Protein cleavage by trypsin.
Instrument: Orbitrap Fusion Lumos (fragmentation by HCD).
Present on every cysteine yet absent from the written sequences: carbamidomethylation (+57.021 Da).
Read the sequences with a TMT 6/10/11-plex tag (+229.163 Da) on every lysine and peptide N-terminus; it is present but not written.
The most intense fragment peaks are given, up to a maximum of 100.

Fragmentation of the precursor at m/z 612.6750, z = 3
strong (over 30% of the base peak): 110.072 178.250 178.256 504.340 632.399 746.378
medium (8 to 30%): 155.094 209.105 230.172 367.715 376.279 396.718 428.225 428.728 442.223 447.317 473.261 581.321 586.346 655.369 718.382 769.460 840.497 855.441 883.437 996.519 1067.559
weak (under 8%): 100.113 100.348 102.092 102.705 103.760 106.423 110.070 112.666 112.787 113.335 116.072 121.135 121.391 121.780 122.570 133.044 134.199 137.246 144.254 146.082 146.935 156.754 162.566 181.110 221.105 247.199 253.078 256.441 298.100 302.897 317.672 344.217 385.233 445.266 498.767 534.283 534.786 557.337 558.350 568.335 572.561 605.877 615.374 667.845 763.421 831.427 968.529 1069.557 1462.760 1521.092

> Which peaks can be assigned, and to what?
376.279 is y1+ +K | 447.317 is y2+ +A | 504.340 is y3+ +G | 632.399 is y4+ +Q | 769.460 is y5+ +H | 385.233 is y5++ | 840.497 is y6+ +A | 344.217 is b1+ +N | 473.261 is b2+ +E | 586.346 is b3+ +I | 746.378 is b4+ +C | 883.437 is b5+ +H | 442.223 is b5++ | 996.519 is b6+ +L | 498.767 is b6++ | 1067.559 is b7+ +A | 534.283 is b7++ | 615.374 is y4-NH3+ | 568.335 is b3-H2O+ | 445.266 is a2+ | 558.350 is a3+ | 718.382 is a4+ | 855.441 is a5+ | 968.529 is a6+ | 181.110 is internal-AH-CO | 209.105 is internal-AH | 298.100 is internal-CH | 110.072 is immonium H | 133.044 is immonium C(cam) | 230.172 is whole tag | 534.786 is b7++ M+1

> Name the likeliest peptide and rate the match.
NEICHLAHQGAK
Est. probability: 0.99

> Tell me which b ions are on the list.
b1, b2, b3, b4, b5, b6 and b7.

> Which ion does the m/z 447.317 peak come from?
Ion: y2+. m/z: 447.317. Corresponds to the last 2 residues (AK), charge 1+.